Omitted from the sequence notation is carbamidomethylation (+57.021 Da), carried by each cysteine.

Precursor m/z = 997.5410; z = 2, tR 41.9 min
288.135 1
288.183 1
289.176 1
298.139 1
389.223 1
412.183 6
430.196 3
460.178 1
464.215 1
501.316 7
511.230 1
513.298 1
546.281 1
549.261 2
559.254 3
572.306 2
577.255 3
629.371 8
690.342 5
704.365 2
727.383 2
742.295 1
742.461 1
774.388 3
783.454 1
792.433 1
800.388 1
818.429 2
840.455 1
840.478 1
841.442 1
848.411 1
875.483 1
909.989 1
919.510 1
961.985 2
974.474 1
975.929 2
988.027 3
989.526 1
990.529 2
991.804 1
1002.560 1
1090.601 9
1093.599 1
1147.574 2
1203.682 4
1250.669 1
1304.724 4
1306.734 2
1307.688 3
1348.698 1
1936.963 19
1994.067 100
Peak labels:
precursor 1994.067
y(9) 1090.601
y(5) 629.371
y(4) 501.316
b(5)-H2O 412.183
b(7) 690.342
y(10) 1203.682
y(11) 1304.724
b(6) 577.255
b(6)-H2O 559.254
b(5) 430.196
y(16)-NH3^2 909.989
b(13)-NH3 1348.698
y(6) 742.461
y(14)^2 840.455
Proposed peptides:
1. SAGVDFITIGQYLQPTRK 99%
Mods: none
Elemental formula: C90H144N24O27
Calculated monoisotopic mass: 1993.0633 Da
Backbone bonds with an ion: 9 of 17
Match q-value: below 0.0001
Residues the ladder does not order: S1-V4, G10-Y12, P15-K18

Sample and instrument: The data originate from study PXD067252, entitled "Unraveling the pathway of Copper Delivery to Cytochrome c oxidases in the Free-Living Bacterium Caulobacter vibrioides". Sample from Caulobacter vibrioides NA1000. The sample: strain: NA1000; material: whole cells. The protein sample was treated with trypsin for digestion. The instrument used was timsTOF Pro.